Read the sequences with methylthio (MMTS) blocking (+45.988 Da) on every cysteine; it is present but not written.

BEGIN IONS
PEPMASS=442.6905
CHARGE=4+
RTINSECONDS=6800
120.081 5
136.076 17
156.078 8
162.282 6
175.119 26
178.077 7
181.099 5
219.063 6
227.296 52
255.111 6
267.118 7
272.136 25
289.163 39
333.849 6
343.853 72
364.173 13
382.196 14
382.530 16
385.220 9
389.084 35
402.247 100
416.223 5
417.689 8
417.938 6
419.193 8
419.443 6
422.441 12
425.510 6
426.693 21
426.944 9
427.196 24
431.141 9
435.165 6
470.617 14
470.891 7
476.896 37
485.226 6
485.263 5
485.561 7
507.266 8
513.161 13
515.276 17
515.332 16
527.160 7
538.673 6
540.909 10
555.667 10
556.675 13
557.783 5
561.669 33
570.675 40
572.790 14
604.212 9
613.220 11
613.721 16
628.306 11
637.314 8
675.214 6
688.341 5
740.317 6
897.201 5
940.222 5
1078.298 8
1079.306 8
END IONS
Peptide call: M[+15.9949]PCTEDYLSLILNR with a calcium ion in place of two protons (+37.947 Da); the site is not settled (85%) or other (15%)
Protein match: Albumin (ALB, P02769) | Location: 469-482 | Organism: Bos taurus
Fragment annotation: 136.076 is immonium Y | 175.119 is y1 | 181.099 is b2-CH4SO | 272.136 is y2-NH3 | 289.163 is y2 | 385.220 is y3-NH3 | 402.247 is y3 | 426.693 is precursor-CH4SO(4+) | 426.944 is precursor-CH4SO(4+) iso1 | 431.141 is b4-CH4SO | 515.332 is y4 | 572.790 is y9(2+) | 628.306 is y10-H2O(2+) | 637.314 is y10(2+) | 940.222 is b7

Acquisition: The sample was obtained from Arabidopsis thaliana. Conditions of this sample: strain: Col-0; material: seedlings, 7-day-old; extract: streptavidin pull-down of biotinylated proteins, on-bead trypsin digest. Digested with trypsin. Precursors were fragmented using HCD; instrument: Orbitrap Exploris 480.